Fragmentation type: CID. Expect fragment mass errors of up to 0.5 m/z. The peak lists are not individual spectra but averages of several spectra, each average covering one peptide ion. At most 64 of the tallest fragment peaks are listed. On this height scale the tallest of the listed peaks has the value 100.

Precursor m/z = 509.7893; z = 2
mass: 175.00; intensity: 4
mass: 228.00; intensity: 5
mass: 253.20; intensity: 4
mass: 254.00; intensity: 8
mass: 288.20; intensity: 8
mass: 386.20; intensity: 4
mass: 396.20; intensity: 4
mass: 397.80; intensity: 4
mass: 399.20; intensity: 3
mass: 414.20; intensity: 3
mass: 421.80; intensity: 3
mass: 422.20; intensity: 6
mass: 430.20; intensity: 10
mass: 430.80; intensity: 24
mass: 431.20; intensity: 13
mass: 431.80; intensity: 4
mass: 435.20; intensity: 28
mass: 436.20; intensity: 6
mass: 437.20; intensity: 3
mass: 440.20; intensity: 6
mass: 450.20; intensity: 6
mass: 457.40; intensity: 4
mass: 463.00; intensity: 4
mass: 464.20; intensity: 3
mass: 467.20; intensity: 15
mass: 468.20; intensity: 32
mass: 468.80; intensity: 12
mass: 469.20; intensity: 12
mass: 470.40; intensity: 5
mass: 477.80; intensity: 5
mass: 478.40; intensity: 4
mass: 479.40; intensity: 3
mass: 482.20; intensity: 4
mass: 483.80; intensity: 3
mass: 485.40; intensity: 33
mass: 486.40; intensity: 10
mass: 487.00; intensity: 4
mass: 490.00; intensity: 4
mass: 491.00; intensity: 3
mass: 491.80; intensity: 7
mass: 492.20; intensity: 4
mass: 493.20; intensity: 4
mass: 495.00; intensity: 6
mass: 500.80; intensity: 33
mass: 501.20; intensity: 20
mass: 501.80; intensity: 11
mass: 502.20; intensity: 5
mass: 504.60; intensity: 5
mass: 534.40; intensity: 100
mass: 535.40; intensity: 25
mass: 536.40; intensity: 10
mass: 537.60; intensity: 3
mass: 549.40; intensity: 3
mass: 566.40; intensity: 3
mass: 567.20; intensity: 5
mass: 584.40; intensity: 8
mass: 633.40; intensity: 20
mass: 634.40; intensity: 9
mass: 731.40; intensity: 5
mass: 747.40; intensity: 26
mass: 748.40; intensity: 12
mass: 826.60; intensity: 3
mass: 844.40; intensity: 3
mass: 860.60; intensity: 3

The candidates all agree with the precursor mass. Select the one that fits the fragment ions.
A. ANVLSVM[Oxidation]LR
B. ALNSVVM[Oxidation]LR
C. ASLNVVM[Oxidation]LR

(C)
Matched ions (b and y): 9 for A, 10 for B and 13 for C.

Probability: 0.99
Ion assignments: y2 288.20 | b4 386.20 | y7++ 430.80 | y3 435.20 | y3 isotope 436.20 | b5-H2O 467.20 | b5-NH3 468.20 | b5 485.40 | b5 isotope 486.40 | parent-H2O++ 500.80 | y4 534.40 | y4 isotope 535.40 | b6-H2O 566.40 | b6 584.40 | y5 633.40 | y5 isotope 634.40 | b7 731.40 | y6 747.40 | y6 isotope 748.40 | b8 844.40 | y7 860.60